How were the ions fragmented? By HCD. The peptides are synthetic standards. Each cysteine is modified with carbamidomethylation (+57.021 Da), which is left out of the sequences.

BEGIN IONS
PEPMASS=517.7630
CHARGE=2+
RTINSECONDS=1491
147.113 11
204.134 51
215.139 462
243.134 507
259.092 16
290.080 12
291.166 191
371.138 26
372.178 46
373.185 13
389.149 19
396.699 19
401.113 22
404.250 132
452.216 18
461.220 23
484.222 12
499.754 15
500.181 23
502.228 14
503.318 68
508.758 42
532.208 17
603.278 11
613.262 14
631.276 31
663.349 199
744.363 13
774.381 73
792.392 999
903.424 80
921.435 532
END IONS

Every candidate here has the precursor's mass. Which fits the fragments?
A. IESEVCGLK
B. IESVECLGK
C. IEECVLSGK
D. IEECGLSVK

Candidate C. Per candidate, the matched b and y ions number 6 for A, 7 for B, 15 for C and 10 for D.

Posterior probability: 99%
What each peak is: 147.113 (y1), 204.134 (y2), 215.139 (a2), 243.134 (b2), 259.092 (int EE), 290.080 (int EC), 291.166 (y3), 371.138 (int ECV-H2O), 372.178 (b3), 389.149 (int ECV), 396.699 (y7++), 404.250 (y4), 452.216 (y8-H2O++), 461.220 (y8++), 503.318 (y5), 508.758 (prec-H2O++), 532.208 (b4), 603.278 (a5), 613.262 (b5-H2O), 631.276 (b5), 663.349 (y6), 744.363 (b6), 774.381 (y7-H2O), 792.392 (y7), 903.424 (y8-H2O), 921.435 (y8)